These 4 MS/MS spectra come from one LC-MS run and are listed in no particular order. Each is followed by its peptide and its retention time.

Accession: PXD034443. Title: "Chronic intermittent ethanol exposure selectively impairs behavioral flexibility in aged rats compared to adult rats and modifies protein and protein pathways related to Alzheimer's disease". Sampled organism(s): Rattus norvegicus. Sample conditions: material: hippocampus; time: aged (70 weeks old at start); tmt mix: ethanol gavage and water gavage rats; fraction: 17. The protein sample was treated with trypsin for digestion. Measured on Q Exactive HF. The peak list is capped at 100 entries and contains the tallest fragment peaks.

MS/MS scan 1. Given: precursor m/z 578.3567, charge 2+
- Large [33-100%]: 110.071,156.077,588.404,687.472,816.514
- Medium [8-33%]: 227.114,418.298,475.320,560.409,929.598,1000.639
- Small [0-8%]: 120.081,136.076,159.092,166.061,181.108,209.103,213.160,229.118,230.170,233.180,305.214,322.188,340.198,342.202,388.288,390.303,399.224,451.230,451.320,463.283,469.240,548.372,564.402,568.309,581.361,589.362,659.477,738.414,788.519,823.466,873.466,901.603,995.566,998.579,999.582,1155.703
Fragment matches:
y1 +H: 156.077
y2 +A: 227.114
y3 +L: 340.198
y4 +E: 469.240
y5 +V: 568.309
y7 +GI: 738.414
b1 +(+304.21)-I: 418.298
b2 +G: 475.320
b3 +I: 588.404
b4 +V: 687.472
b5 +E: 816.514
b6 +L: 929.598
b7 +A: 1000.639
y2-H2O: 209.103
y3-H2O: 322.188
y4-H2O: 451.230
a1: 390.303
a3: 560.409
a4: 659.477
a5: 788.519
a6: 901.603
p: 1155.703
internal-IV: 213.160
internal-VE: 229.118
internal-IVE: 342.202
internal-GIVE: 399.224
imm H: 110.071
intact tag: 305.214
ID: (+304.21)-IGIVELAH
Chance of being right: 0.99
Also possible: none
Retention time: 71.5 min

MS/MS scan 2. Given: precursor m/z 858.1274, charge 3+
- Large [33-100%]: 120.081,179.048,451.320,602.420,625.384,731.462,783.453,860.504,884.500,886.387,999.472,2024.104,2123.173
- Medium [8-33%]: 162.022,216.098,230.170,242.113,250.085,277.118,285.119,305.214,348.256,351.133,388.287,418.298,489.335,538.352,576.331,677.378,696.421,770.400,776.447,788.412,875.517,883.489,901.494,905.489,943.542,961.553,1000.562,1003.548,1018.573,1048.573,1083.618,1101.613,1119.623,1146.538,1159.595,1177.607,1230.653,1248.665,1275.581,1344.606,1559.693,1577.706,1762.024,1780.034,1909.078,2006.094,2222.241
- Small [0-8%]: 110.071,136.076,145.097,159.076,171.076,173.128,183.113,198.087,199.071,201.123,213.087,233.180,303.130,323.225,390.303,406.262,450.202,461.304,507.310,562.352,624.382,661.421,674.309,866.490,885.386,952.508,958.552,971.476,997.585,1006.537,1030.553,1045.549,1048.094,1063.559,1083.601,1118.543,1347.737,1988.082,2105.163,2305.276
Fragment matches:
y1 +C(+57.02): 179.048
y2 +A: 250.085
y3 +T: 351.133
y4 +V: 450.202
b1 +(+304.21)-L: 418.298
b2 +A: 489.335
b3 +L: 602.420
b4 +E: 731.462
b5 +E: 860.504
b6 +T: 961.553
b7 +G: 1018.573
b8 +T: 1119.623
b9 +E: 1248.665
b10 +V: 1347.737
b11 +K(+304.21): 1780.034
b12 +E: 1909.078
b13 +D: 2024.104
b14 +V: 2123.173
b15 +V: 2222.241
b6-H2O: 943.542
b7-H2O: 1000.562
b8-H2O: 1101.613
b9-H2O: 1230.653
b11-H2O: 1762.024
b13-H2O: 2006.094
b13-H2O++: 1003.548
b14-H2O: 2105.163
b16-H2O: 2305.276
a1: 390.303
internal-TG: 159.076
internal-VT-CO: 173.128
internal-VT-H2O: 183.113
internal-VT: 201.123
internal-K(+304.21)E: 562.352
internal-EVK(+304.21): 661.421
internal-K(+304.21)ED: 677.378
internal-VK(+304.21)ED: 776.447
intact tag: 305.214
ID: (+304.21)-LALEETGTEVK(+304.21)EDVVTAC(+57.02)
Chance of being right: 0.99
Also possible: none
Retention time: 80.9 min

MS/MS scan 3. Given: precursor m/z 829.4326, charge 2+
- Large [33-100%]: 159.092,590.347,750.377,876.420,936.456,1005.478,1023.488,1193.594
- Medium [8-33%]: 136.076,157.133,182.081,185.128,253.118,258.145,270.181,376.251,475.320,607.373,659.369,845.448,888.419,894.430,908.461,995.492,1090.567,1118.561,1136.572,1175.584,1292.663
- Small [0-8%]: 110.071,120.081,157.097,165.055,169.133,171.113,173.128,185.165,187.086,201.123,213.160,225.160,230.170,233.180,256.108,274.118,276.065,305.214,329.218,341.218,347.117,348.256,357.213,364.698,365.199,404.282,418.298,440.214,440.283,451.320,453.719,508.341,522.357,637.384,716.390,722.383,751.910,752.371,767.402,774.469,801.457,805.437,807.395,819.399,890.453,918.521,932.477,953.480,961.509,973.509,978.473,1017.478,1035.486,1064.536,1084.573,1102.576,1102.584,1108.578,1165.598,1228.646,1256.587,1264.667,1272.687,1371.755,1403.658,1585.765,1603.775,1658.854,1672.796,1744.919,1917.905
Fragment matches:
y1 +Y: 182.081
y2 +A: 253.118
b1 +(+304.21)-A: 376.251
b2 +V: 475.320
b3 +D: 590.347
b4 +C(+57.02): 750.377
b5 +W: 936.456
b6 +S: 1023.488
b7 +I: 1136.572
b8 +G: 1193.594
b9 +V: 1292.663
b6-H2O: 1005.478
b7-H2O: 1118.561
b8-H2O: 1175.584
a1: 348.256
a4: 722.383
a5: 908.461
a6: 995.492
a7: 1108.578
a8: 1165.598
a9: 1264.667
internal-GV: 157.097
internal-IA-CO: 157.133
internal-IG: 171.113
internal-SI-CO: 173.128
internal-IA: 185.128
internal-VI-CO: 185.165
internal-SI: 201.123
internal-VI: 213.160
internal-WS-H2O: 256.108
internal-SIG: 258.145
internal-IGV: 270.181
internal-WS: 274.118
internal-DC(+57.02): 276.065
internal-GVIA: 341.218
internal-C(+57.02)W: 347.117
internal-SIGV: 357.213
imm Y: 136.076
imm W: 159.092
intact tag: 305.214
ID: (+304.21)-AVDC(+57.02)WSIGVIAY
Chance of being right: 0.99
Also possible: none
Retention time: 101.2 min

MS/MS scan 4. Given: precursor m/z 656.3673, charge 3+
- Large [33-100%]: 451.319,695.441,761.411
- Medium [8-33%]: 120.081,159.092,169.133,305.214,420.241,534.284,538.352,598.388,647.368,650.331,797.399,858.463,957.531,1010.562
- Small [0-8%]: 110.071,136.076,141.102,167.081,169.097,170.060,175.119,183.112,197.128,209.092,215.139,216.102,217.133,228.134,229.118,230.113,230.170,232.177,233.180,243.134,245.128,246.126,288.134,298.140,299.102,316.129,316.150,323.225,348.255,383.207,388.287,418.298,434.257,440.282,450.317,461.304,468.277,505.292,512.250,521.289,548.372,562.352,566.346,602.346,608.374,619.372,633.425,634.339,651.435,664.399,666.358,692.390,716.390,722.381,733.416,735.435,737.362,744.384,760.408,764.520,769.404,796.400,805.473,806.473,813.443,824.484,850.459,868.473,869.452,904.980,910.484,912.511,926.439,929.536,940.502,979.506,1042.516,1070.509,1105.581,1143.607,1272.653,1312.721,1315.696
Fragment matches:
y1 +K(+304.21): 451.319
y2 +F: 598.388
y3 +P: 695.441
y4 +E: 824.484
y5 +W: 1010.562
b1 +(+304.21)-N(+0.98): 420.241
b2 +N: 534.284
b3 +L: 647.368
b4 +N: 761.411
b5 +P: 858.463
b6 +V: 957.531
b7 +W: 1143.607
b8 +E: 1272.653
y4-H2O: 806.473
b4-NH3: 744.384
b6-NH3: 940.502
a3: 619.372
a4: 733.416
a6: 929.536
internal-PV-CO: 169.133
internal-PV: 197.128
internal-PF-CO: 217.133
internal-NL: 228.134
internal-PF: 245.128
internal-WE-CO: 288.134
internal-WE: 316.129
internal-PVW: 383.207
internal-PVWE: 512.250
imm F: 120.081
imm W: 159.092
intact tag: 305.214
ID: (+304.21)-N(+0.98)NLNPVWEPFK(+304.21)
Chance of being right: 0.98
Also possible: none
Retention time: 86.2 min